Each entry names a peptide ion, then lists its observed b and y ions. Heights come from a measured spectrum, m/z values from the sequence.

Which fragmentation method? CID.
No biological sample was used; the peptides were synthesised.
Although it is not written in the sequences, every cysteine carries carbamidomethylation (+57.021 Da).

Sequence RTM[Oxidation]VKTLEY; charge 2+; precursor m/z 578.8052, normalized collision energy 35
182.081,9 [y1] 258.156,3 [b2] 311.124,13 [y2]
316.681,1 [b5++] 327.179,3 [y5++] 367.205,6 [b6++]
405.191,20 [b3] 423.747,25 [b7++] 424.208,25 [y3]
450.231,5 [y7++] 488.268,100 [b8++] 504.260,87 [b4]
525.255,16 [y4] 632.355,72 [b5] 653.350,10 [y5]
733.403,27 [b6] 752.419,4 [y6] 846.487,72 [b7]
899.454,1 [y7] 975.529,6 [b8] 1000.502,3 [y8]

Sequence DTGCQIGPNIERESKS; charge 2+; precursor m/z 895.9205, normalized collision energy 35
274.103,1 [b3] 321.177,4 [y3] 434.134,5 [b4]
450.219,2 [y4] 530.275,2 [y9++] 558.786,2 [y10++]
562.193,10 [b5] 606.321,23 [y5] 615.328,3 [y11++]
671.314,6 [b12++] 675.277,19 [b6] 679.357,3 [y12++]
732.298,6 [b7] 735.363,17 [y6] 759.372,7 [y13++]
779.352,7 [b14++] 829.351,15 [b8] 838.407,94 [y15++]
843.399,18 [b15++] 848.447,9 [y7] 943.394,2 [b9]
962.490,4 [y8] 1056.478,7 [b10] 1059.543,29 [y9]
1116.564,100 [y10] 1185.521,4 [b11] 1229.648,23 [y11]
1341.622,8 [b12] 1357.707,3 [y12] 1470.664,18 [b13]
1517.738,1 [y13] 1557.696,12 [b14] 1574.759,1 [y14]

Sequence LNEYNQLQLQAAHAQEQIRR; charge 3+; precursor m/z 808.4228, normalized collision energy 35
228.134,1 [b2] 286.685,1 [y4++] 331.220,1 [y2]
351.206,1 [y5++] 357.177,6 [b3] 415.236,2 [y6++]
444.304,1 [y3] 450.754,3 [y7++] 519.284,9 [y8++]
520.240,4 [b4] 554.802,8 [y9++] 572.363,4 [y4]
590.321,12 [y10++] 634.283,3 [b5] 654.350,13 [y11++]
701.405,6 [y5] 710.892,18 [y12++] 762.342,6 [b6]
762.384,6 [b13++] 774.921,58 [y13++] 829.464,2 [y6]
831.463,68 [y14++] 875.426,3 [b7] 895.493,35 [y15++]
900.501,2 [y7] 926.453,2 [b16++] 952.514,100 [y16++]
990.482,2 [b17++] 1003.484,5 [b8] 1034.046,89 [y17++]
1037.560,2 [y8] 1047.024,6 [b18++] 1098.567,78 [y18++]
1108.597,1 [y9] 1116.568,3 [b9] 1125.075,2 [b19++]
1155.589,11 [y19++] 1179.634,1 [y10] 1244.627,1 [b10]
1307.693,1 [y11] 1315.664,1 [b11] 1386.701,1 [b12]
1420.777,1 [y12] 1523.760,1 [b13] 1548.835,1 [y13]
1594.797,1 [b14] 1722.856,1 [b15]

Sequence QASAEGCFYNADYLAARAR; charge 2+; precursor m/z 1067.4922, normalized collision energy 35
358.172,1 [b4] 402.257,1 [y3] 473.294,1 [y4]
487.215,1 [b5] 544.236,3 [b6] 544.331,3 [y5]
642.328,2 [y11++] 657.415,2 [y6] 704.267,1 [b7]
715.862,2 [y12++] 795.878,1 [y13++] 820.479,100 [y7]
824.388,57 [y14++] 851.335,1 [b8] 924.428,3 [y16++]
935.506,4 [y8] 944.918,1 [b17++] 967.944,5 [y17++]
980.436,4 [b18++] 1003.463,12 [y18++] 1006.543,4 [y9]
1014.399,8 [b9] 1120.586,2 [y10] 1128.442,1 [b10]
1199.479,1 [b11] 1283.649,2 [y11] 1314.505,15 [b12]
1430.718,2 [y12] 1647.770,1 [y14] 1732.727,1 [b16]
1776.812,1 [y15] 1934.881,1 [y17] 1959.865,3 [b18]

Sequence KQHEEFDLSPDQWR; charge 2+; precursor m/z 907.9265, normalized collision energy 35
257.161,1 [b2] 361.198,6 [y2] 394.220,5 [b3]
451.230,1 [y7++] 489.257,62 [y3] 514.246,1 [b8++]
523.262,9 [b4] 582.278,1 [y9++] 604.284,4 [y4]
606.288,1 [b10++] 646.799,1 [y10++] 652.305,12 [b5]
663.802,1 [b11++] 701.337,79 [y5] 711.320,1 [y11++]
779.850,100 [y12++] 788.369,76 [y6] 799.373,14 [b6]
820.871,2 [b13++] 843.879,18 [y13++] 901.453,60 [y7]
914.400,12 [b7] 1016.480,38 [y8] 1027.484,37 [b8]
1114.516,38 [b9] 1163.548,44 [y9] 1211.569,2 [b10]
1292.591,47 [y10] 1326.596,41 [b11] 1421.633,31 [y11]
1454.655,5 [b12] 1558.692,30 [y12] 1640.734,5 [b13]
1686.751,1 [y13]

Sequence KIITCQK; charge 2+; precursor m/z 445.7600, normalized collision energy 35
147.113,16 [y1] 228.663,1 [b4++] 242.186,11 [b2]
268.628,1 [y4++] 275.171,1 [y2] 308.678,1 [b5++]
325.171,1 [y5++] 355.270,10 [b3] 435.202,1 [y3]
456.318,1 [b4] 536.250,8 [y4] 616.349,18 [b5]
649.334,24 [y5] 744.407,100 [b6] 762.418,17 [y6]

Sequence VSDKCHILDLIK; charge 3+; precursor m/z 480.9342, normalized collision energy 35
147.113,5 [y1] 187.108,6 [b2] 187.144,6 [y3++]
215.618,1 [b4++] 260.197,2 [y2] 295.634,1 [b5++]
301.200,1 [y5++] 302.135,1 [b3] 357.742,4 [y6++]
364.163,20 [b6++] 373.281,21 [y3] 420.705,26 [b7++]
426.271,2 [y7++] 430.230,1 [b4] 477.247,1 [b8++]
488.308,8 [y4] 506.286,7 [y8++] 534.761,34 [b9++]
570.334,13 [y9++] 590.260,2 [b5] 591.303,27 [b10++]
601.392,50 [y5] 627.847,50 [y10++] 647.845,23 [b11++]
671.363,100 [y11++] 714.476,15 [y6] 727.319,18 [b6]
840.403,1 [b7] 851.535,1 [y7] 953.487,1 [b8]
1011.566,2 [y8] 1068.514,1 [b9] 1181.598,1 [b10]

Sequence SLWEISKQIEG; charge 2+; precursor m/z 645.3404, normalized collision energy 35
201.123,1 [b2] 205.082,5 [y2] 287.663,1 [y5++]
318.166,4 [y3] 331.179,1 [y6++] 387.203,4 [b3]
387.721,4 [y7++] 422.732,1 [b7++] 446.225,2 [y4]
452.243,1 [y8++] 486.761,17 [b8++] 516.245,10 [b4]
543.303,30 [b9++] 545.282,19 [y9++] 574.320,9 [y5]
601.824,3 [y10++] 607.824,100 [b10++] 629.329,12 [b5]
661.352,17 [y6] 716.361,10 [b6] 774.436,10 [y7]
844.456,7 [b7] 903.478,6 [y8] 972.515,33 [b8]
1085.599,53 [b9] 1089.557,3 [y9] 1202.642,1 [y10]
1214.642,1 [b10]

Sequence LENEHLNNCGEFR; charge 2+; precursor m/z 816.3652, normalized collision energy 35
243.134,1 [b2] 322.187,17 [y2] 357.177,2 [b3]
451.230,3 [y3] 486.219,3 [b4] 505.230,1 [y8++]
508.251,11 [y4] 562.743,1 [b9++] 573.759,29 [y9++]
591.254,1 [b10++] 623.278,29 [b5] 638.280,4 [y10++]
655.775,1 [b11++] 668.282,14 [y5] 695.302,56 [y11++]
729.309,1 [b12++] 736.362,43 [b6] 759.823,10 [y12++]
782.325,27 [y6] 850.405,12 [b7] 896.368,100 [y7]
964.448,7 [b8] 1009.452,74 [y8] 1124.479,8 [b9]
1146.511,44 [y9] 1181.500,3 [b10] 1275.553,7 [y10]
1310.543,24 [b11] 1389.596,3 [y11] 1457.611,7 [b12]

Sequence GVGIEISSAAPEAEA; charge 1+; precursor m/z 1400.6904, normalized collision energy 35
456.245,1 [b5] 516.230,21 [y5] 569.329,5 [b6]
587.267,15 [y6] 656.361,8 [b7] 658.304,6 [y7]
743.393,10 [b8] 745.336,6 [y8] 814.430,19 [b9]
832.368,11 [y9] 885.468,100 [b10] 945.452,8 [y10]
982.520,2 [b11] 1074.495,4 [y11] 1111.563,24 [b12]
1182.600,44 [b13] 1187.579,1 [y12] 1244.600,11 [y13]
1311.643,77 [b14] 1343.669,8 [y14]

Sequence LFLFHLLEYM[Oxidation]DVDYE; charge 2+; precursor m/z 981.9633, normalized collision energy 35
311.124,12 [y2] 374.244,3 [b3] 426.151,6 [y3]
507.295,3 [b8++] 521.312,1 [b4] 525.219,15 [y4]
640.246,36 [y5] 658.371,8 [b5] 662.344,17 [b10++]
721.811,18 [y11++] 769.392,28 [b12++] 771.455,30 [b6]
787.281,13 [y6] 795.345,14 [y12++] 826.905,87 [b13++]
884.539,41 [b7] 908.437,100 [b14++] 925.421,21 [y14++]
950.345,59 [y7] 1013.582,48 [b8] 1079.387,14 [y8]
1176.645,26 [b9] 1192.471,15 [y9] 1305.556,4 [y10]
1323.681,27 [b10] 1438.708,7 [b11] 1537.776,47 [b12]
1589.683,5 [y12] 1652.803,18 [b13]